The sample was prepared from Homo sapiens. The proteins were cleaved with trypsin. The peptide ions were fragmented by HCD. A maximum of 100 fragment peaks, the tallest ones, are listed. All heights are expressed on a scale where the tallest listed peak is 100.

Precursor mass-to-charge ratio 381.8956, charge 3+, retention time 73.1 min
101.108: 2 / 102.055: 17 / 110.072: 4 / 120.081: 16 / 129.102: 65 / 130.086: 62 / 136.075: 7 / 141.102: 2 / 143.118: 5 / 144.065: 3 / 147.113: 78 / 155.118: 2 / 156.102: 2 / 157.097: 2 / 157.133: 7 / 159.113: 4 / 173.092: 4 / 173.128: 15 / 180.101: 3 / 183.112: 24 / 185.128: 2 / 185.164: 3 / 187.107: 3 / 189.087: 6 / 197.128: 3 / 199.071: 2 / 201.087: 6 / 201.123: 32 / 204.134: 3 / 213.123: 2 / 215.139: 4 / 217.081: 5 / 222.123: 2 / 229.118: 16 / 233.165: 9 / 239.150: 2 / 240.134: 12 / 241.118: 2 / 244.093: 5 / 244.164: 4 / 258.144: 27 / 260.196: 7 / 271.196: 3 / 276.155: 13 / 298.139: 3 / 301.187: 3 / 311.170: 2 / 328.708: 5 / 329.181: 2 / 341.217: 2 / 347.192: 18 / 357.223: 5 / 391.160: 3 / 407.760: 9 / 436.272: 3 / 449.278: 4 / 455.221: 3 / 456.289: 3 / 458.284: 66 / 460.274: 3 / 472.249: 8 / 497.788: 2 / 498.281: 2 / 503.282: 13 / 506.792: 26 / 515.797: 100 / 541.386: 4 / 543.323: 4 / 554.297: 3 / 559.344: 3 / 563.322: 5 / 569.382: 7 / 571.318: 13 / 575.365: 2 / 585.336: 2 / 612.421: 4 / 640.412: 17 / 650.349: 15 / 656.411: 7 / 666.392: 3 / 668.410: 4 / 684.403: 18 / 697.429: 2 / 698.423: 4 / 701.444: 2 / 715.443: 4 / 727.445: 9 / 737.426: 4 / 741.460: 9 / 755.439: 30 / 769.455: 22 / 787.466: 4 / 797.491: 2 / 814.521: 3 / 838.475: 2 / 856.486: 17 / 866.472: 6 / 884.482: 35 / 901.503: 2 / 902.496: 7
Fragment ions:
147.11: y1
276.16: y2
347.19: y3
460.27: y4
559.34: y5
715.44: y6
407.76: y7++
458.28: y8++
515.80: y9++
229.12: b2
585.34: b5
684.40: b6
797.49: b7
129.10: y1-H2O
130.09: y1-NH3
258.14: y2-H2O
329.18: y3-H2O
697.43: y6-H2O
698.42: y6-NH3
449.28: y8-H2O++
506.79: y9-H2O++
666.39: b6-H2O
201.12: a2
656.41: a6
157.13: int. IA-CO
173.09: int. AE-CO
185.13: int. IA
189.09: int. DT-CO
199.07: int. DT-H2O
201.09: int. AE
217.08: int. DT
357.22: int. TVR
456.29: int. TVRV
472.25: int. DTVR
101.11: imm. K
102.06: imm. E
Plausible peptides:
#1 LDTVRVIAEK - very high, 99%
Calculated monoisotopic mass: 1142.6659 Da | Error: -0.8 ppm | Explained intensity: 60% | Backbone bonds with an ion: 9 of 9 | From protein: Tight junction protein ZO-3 (TJP3, O95049) | Taxon: Homo sapiens